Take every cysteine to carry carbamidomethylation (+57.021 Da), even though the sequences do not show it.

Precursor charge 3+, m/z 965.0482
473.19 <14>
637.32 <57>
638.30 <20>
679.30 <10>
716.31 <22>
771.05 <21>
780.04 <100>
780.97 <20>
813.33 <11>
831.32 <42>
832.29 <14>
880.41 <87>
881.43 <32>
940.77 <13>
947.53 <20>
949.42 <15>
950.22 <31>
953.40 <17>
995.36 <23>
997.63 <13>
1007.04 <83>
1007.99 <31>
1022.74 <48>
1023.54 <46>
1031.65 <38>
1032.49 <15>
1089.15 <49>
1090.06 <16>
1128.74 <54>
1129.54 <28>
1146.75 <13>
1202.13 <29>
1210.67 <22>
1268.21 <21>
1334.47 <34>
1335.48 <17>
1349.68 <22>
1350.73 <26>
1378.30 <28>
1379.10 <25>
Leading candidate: HGYDQDDQPYDERYDDGADAYNNR at M+1 [low]
Measured neutral mass: 2892.123 Da (M+1 peak)
Assigned peaks:
473.19 <14> b4
637.32 <57> y5
638.30 <20> y5 isotope
679.30 <10> unknown
716.31 <22> b6
771.05 <21> unknown
780.04 <100> y13++
780.97 <20> unknown
813.33 <11> b7-H2O
831.32 <42> b7
832.29 <14> b7 isotope
880.41 <87> y8
881.43 <32> y8 isotope
940.77 <13> unknown
947.53 <20> unknown
949.42 <15> b15++
950.22 <31> unknown
953.40 <17> unknown
995.36 <23> y9
997.63 <13> unknown
1007.04 <83> b16++
1007.99 <31> unknown
1022.74 <48> unknown
1023.54 <46> unknown
1031.65 <38> y17++
1032.49 <15> unknown
1089.15 <49> y18++
1090.06 <16> unknown
1128.74 <54> b19++
1129.54 <28> unknown
1146.75 <13> y19++
1202.13 <29> unknown
1210.67 <22> y20++
1268.21 <21> y21++
1334.47 <34> b11
1335.48 <17> b11 isotope
1349.68 <22> y22++
1350.73 <26> b23-H2O++
1378.30 <28> y23++
1379.10 <25> unknown

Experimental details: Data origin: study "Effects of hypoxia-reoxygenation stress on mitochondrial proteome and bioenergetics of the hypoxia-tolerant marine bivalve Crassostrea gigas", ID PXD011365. Sample organism: Magallana gigas. The study asks how hypoxia-reoxygenation stress changes mitochondrial function and the mitochondrial proteome and phosphoproteome of the hypoxia-tolerant Pacific oyster. Gill mitochondria from oysters exposed to normoxia (control), 24 h hypoxia, or hypoxia followed by 1 h reoxygenation were analysed. Total mitochondrial proteome (n=3 per condition) and phosphoprotein-enriched fractions (n=5 per condition) were measured. The sample: material: gill mitochondria; extract: phosphoprotein-enriched mitochondrial proteins. Digest: trypsin. Fragment tolerance: 0.5 m/z.